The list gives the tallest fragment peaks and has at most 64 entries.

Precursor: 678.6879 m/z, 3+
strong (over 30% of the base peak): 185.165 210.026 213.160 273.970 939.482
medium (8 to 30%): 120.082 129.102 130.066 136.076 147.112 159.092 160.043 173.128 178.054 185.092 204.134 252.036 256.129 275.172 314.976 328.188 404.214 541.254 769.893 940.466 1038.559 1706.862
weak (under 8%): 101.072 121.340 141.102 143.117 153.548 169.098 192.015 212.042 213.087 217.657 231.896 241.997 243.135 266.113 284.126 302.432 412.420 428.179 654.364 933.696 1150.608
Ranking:
#1 VIDPASGLDQVGDLHIEAGK - 99%
Elemental formula: C88H144N24O31 | Calculated mass: 2033.0429 Da | Error: -0.5 ppm | Cleavages seen: 10 of 19 | Observed mass: 2033.042 Da | Residues whose order the peaks leave open: V1-I2, P4-A5, S6-Q10, G12-L14, H15-I16
Annotated peaks:
185.165	a(2)
213.160	b(2)
939.482	y(9)
404.214	y(4)
275.172	y(3)
328.188	b(3)
204.134	y(2)
256.129	internal PAS
1706.862	y(17)
1038.559	y(10)
129.102	y(1)-H2O
147.112	y(1)
769.893	y(15)++
185.092	internal DP-CO
243.135	internal IE
213.087	internal DP
169.098	internal PA
101.072	imm Q
141.102	internal PA-CO
284.126	internal DPA
654.364	y(6)

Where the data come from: Cleaved with trypsin. MS used: Orbitrap Fusion. The software merged each recognised isotope cluster into one peak at charge 1.